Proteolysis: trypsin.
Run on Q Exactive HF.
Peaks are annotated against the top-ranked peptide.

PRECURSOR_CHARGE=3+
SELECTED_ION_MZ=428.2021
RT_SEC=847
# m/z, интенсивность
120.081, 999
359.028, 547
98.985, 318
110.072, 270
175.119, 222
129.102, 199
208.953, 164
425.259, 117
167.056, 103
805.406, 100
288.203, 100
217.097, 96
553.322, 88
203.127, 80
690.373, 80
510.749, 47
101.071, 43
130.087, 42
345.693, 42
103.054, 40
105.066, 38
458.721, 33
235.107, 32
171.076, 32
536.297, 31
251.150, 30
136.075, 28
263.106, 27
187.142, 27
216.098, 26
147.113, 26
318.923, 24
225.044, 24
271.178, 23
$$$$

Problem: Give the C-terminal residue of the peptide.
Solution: Arginine (R)

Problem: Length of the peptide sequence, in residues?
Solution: 10 amino acid residues.

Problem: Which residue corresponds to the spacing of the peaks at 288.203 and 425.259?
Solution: For a gap of 137.056, the match is histidine (H), with residue mass 137.059.

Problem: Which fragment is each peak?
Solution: 175.119: y1 +R | 288.203: y2 +L | 425.259: y3 +H | 553.322: y4 +Q | 690.373: y5 +H | 345.693: y5^2 | 805.406: y6 +D | 510.749: y8^2 +SQ | 263.106: b2 +FD | 271.178: y2-NH3 | 536.297: y4-NH3 | 458.721: y7-NH3^2 | 235.107: a2 | 216.098: internal SQ | 251.150: internal HL | 101.071: immonium Q | 110.072: immonium H | 120.081: immonium F

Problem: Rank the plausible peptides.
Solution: FDSQDHQHLR, probability 99%

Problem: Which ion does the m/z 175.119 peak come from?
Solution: Ion: y1. m/z: 175.119. Corresponds to the last residue (R), charge 1+.

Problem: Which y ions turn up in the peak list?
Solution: y1, y2, y3, y4, y5, y6 and y8.